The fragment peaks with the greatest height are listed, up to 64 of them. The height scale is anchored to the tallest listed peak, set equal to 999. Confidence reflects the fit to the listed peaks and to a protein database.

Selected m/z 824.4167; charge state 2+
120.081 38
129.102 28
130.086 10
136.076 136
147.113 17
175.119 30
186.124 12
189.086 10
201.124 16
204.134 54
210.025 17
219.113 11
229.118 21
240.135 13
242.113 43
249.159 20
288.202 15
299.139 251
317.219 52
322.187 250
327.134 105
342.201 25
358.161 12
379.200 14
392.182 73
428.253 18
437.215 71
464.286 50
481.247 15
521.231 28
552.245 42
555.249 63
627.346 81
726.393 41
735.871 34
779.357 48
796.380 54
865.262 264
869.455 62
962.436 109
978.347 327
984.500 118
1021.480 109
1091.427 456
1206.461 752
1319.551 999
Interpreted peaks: 120.081 -> imm F | 129.102 -> y(1)-H2O | 130.086 -> y(1)-NH3 | 136.076 -> imm Y | 147.113 -> y(1) | 186.124 -> y(2)-H2O | 189.086 -> b(2) | 204.134 -> y(2) | 242.113 -> b(3)-H2O | 317.219 -> y(3) | 464.286 -> y(4) | 627.346 -> y(5) | 779.357 -> b(7) | 984.500 -> y(8) | 1021.480 -> b(9)
Suggested sequence: TSAFEKDLEYFLGK, confident, 99%
Modified residues: none
Formula: C77H114N16O24
Theoretical neutral mass: 1646.8192 Da
Matched intensity: 16%
Cleavages seen: 8 of 13
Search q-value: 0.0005
Order taken from the database: T1-S2, A3-K6, L8-E9

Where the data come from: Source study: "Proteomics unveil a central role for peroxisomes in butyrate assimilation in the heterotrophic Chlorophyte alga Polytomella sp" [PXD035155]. This sample is of Polytomella sp. SAG 198.80 origin. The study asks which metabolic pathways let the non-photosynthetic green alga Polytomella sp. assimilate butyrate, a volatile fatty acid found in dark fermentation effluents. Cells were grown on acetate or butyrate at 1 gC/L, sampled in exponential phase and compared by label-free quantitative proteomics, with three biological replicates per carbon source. The digestion used trypsin. Run on Q Exactive HF.